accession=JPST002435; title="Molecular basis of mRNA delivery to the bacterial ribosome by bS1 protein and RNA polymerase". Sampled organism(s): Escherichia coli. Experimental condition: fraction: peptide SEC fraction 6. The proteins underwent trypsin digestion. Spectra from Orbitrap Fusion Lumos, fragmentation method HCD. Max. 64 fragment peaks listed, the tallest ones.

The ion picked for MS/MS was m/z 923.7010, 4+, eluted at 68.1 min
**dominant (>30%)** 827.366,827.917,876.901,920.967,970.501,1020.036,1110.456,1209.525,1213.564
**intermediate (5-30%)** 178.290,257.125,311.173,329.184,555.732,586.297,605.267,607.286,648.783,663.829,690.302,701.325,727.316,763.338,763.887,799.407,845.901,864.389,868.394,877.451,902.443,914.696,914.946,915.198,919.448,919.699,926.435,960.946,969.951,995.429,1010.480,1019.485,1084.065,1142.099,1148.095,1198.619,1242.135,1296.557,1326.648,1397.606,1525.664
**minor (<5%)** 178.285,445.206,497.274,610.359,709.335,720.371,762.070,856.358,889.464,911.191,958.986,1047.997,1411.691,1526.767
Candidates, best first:
- SRDQVDYMDVSTQQVVSVGASLIPFLEHDDANR (confidence 99%)
Calculated monoisotopic mass: 3690.7584 Da; Mass error: +4.5 ppm; Explained intensity: 87%; Bond coverage: 21 of 32; From protein: DNA-directed RNA polymerase subunit beta (rpoB, P0A8V4); Protein positions: 646-678; Species: Escherichia coli; Termini: one end was not made by the enzyme; Order taken from the database: S1-V5, P24-L26, H28-R33
Interpreted peaks: 1213.564 = y10 | 970.501 = y18^2+ | 827.917 = y15^2+ | 920.967 = y17^2+ | 876.901 = b15^2+ | 827.366 = b14^2+ | 1110.456 = b9 | 1209.525 = b10 | 1020.036 = y19^2+ | 607.286 = y10^2+ | 1084.065 = y20^2+ | 877.451 = y16^2+ | 799.407 = y14^2+ | 926.435 = b16^2+ | 1010.480 = b18-H2O^2+ | 1296.557 = b11 | 864.389 = b7 | 1326.648 = y11 | 555.732 = b9^2+ | 995.429 = b8 | 763.887 = y13^2+ | 919.699 = parent-NH3^4+ 13C | 1397.606 = b12 | 701.325 = b6 | 1242.135 = y23^2+ | 1148.095 = y21^2+ | 1525.664 = b13 | 960.946 = b17-H2O^2+ | 605.267 = b10^2+ | 763.338 = b13^2+ | 969.951 = b17^2+ | 919.448 = parent-NH3^4+ | 586.297 = b5 | 663.829 = y11^2+ | 868.394 = b15-NH3^2+ | 648.783 = b11^2+ | 329.184 = int GASL | 690.302 = b12-H2O^2+ | 1019.485 = b18^2+ | 1198.619 = y22^2+ | 727.316 = y6 | 257.125 = int QQ | 856.358 = y7 | 1047.997 = b19^2+ | 445.206 = int STQQ | 720.371 = y12^2+ | 1526.767 = y13